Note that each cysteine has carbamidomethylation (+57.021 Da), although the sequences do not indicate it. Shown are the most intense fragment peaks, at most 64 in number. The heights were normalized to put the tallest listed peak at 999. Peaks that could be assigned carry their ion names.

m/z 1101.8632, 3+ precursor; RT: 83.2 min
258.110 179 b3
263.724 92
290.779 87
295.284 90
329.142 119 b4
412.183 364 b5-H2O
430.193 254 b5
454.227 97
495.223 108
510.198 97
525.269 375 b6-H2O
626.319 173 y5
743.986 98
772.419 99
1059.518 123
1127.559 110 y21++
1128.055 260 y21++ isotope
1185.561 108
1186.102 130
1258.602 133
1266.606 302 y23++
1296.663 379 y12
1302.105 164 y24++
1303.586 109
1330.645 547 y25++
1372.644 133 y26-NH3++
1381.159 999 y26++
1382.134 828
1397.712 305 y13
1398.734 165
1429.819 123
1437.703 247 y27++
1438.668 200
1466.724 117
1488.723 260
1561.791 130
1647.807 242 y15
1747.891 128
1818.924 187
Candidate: GAEATITGAYDTTAYAVSYTPTTGGTRVENHK [0.90]
Modified residues: none | Precursor error: -0.4 ppm | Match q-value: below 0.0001 | Source protein: DUF1541 domain-containing protein (BATR1942_16685, A0ABN3ZDQ4) | Taxon: Bacillus atrophaeus | Neutral mass: 3302.568 Da | Residues the ladder does not order: G1-E3, Y10-D11, T12-V17, S18-Y19, P21-R27, V28-K32

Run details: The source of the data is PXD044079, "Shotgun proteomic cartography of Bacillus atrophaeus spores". The sample derives from Bacillus atrophaeus ATCC 9372. Recorded for this sample: strain: ATCC 9372; material: spores; extract: SDS-PAGE single band, trypsin digest. The protein sample was treated with trypsin for digestion. The instrument in this experiment was Q Exactive HF.